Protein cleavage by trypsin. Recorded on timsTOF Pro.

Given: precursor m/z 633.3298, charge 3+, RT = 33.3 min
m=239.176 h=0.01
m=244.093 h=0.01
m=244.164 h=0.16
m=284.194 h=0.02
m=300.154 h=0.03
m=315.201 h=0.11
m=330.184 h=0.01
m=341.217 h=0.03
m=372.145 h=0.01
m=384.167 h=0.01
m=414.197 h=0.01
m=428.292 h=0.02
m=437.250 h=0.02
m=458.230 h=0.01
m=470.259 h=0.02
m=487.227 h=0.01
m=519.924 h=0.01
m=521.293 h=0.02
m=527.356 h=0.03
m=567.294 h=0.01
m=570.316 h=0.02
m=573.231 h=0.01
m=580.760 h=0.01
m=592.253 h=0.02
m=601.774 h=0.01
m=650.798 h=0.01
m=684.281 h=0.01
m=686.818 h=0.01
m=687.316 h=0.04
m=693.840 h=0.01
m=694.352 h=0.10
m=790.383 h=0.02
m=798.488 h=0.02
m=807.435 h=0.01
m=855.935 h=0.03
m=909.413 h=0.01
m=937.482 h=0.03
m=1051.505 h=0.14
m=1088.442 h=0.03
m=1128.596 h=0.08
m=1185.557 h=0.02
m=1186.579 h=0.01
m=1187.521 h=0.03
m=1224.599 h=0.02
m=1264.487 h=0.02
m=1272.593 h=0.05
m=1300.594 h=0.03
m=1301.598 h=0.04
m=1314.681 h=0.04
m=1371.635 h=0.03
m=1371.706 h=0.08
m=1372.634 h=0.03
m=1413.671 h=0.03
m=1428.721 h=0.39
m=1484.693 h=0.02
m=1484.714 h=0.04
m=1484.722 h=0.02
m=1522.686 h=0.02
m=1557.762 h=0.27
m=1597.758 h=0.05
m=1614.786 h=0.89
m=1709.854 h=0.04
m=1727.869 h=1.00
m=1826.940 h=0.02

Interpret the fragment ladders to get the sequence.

The precursor has m/z 633.3298 and charge 3+, which gives a neutral mass of 1896.968 Da.

The y ions, taken from the C-terminus, build up from water plus a proton (19.018):
y2 244.164: +225.146 = a gap consistent with K + P
y3 315.201: +71.037 = A
y4 428.292: +113.091 = L/I
y5 527.356: +99.064 = V
y7 798.488: +271.132 = a gap consistent with D + R
y? 1128.596: +330.108 = a stretch of undetermined residues
y? 1314.681: +186.085 = W
y? 1371.706: +57.025 = G
y? 1428.721: +57.015 = G
y? 1557.762: +129.041 = E
y? 1614.786: +57.024 = G
y? 1727.869: +113.083 = L/I
y? 1826.940: +99.071 = V
Difference between MH+ and the last y ion: 71.03 = A

b fragments, read from the N-terminus, starting with one proton (1.007):
b? 284.194: +283.187 = a stretch of undetermined residues
b? 341.217: +57.023 = G
b? 470.259: +129.042 = E
b? 1371.635: +901.376 = a stretch of undetermined residues

The steps fix AVLGEGGW[330.108 Da][271.132 Da]VLA[225.146 Da], where a mass stands for residues that they leave open. L is written for L/I.

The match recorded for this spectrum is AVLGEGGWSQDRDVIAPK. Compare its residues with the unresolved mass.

- SQD: calculated 330.118, observed 330.108
- RD: calculated 271.128, observed 271.132
- PK: calculated 225.148, observed 225.146
Peptide mass: 1896.969 Da (calculated).

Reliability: 99%
Annotated peaks: {"int QD": 244.093, "y2": 244.164, "b3": 284.194, "int LGE": 300.154, "y3": 315.201, "b4": 341.217, "y4": 428.292, "b5": 470.259, "int SQDR": 487.227, "y9^2+": 521.293, "y5": 527.356, "y7": 798.488, "y16-NH3^2+": 855.935, "y10": 1128.596, "y11": 1314.681, "b13": 1371.635, "y12": 1371.706, "b13 iso1": 1372.634, "y13": 1428.721, "y14": 1557.762, "y15-NH3": 1597.758, "y15": 1614.786, "y16-H2O": 1709.854, "y16": 1727.869, "y17": 1826.940}